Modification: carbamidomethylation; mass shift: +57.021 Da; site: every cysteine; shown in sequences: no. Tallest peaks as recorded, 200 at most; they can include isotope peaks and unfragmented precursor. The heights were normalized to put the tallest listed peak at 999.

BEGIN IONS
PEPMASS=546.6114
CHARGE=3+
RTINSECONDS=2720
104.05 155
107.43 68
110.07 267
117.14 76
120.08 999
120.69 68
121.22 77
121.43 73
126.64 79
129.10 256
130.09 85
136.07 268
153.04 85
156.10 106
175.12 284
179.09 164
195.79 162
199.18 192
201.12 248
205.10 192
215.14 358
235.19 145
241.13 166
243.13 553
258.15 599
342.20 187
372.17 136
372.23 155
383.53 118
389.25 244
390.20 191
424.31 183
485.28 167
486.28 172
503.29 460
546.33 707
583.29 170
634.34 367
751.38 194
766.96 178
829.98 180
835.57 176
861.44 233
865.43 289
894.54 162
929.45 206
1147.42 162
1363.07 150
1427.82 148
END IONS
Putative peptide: IEVLEEGSFMNLTR (90%)
Mods: none
Chemical formula: C71H116N18O24S
Mass error: -0.4 ppm
Share of listed intensity explained: 41%
Stretches of unproven order: I1-E2, L4-F9, L12-T13
Fragment ions: 120.08 imm(F), 258.15 y2-H2O, 243.13 b2, 503.29 y4, 634.34 y5, 215.14 a2, 175.12 y1, 389.25 y3, 342.20 b3, 485.28 y4-H2O, 104.05 imm(M), 372.17 int. LEE

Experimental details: Fragmentation = HCD. Origin: chemical peptide synthesis.